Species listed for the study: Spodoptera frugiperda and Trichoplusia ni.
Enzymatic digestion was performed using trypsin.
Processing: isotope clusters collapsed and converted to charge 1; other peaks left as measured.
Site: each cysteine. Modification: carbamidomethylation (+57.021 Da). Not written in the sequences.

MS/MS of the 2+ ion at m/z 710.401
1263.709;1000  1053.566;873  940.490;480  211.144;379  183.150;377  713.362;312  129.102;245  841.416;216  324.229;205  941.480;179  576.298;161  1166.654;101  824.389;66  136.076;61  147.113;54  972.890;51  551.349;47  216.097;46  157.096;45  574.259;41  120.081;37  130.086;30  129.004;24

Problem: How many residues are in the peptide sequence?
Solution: Its length is 13 residues.

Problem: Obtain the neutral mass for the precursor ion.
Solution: Applying (m/z − 1.00728) × 2 yields 1418.787 Da.

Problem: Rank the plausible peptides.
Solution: GVPIIVQHTQAEK (99%)

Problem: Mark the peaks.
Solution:
1263.709  y11
1053.566  y9
940.490  y8
211.144  internal-PI
183.150  internal-PI-CO
713.362  y6
129.102  a2
841.416  y7
324.229  internal-PII
576.298  y5
1166.654  y10
824.389  y7-NH3
147.113  y1
157.096  b2
130.086  y1-NH3

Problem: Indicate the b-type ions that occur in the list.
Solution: b2.

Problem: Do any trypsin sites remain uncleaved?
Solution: None present.

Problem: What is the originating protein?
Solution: RNA-binding protein 39 (LOC126910824, A0A2H1WHL4, Spodoptera frugiperda), residues 289 to 301; it is shared, with other genes numbering 2.

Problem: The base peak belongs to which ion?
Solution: The peak at m/z 1263.709 is y11: the last 11 residues (PIIVQHTQAEK), charge 1+.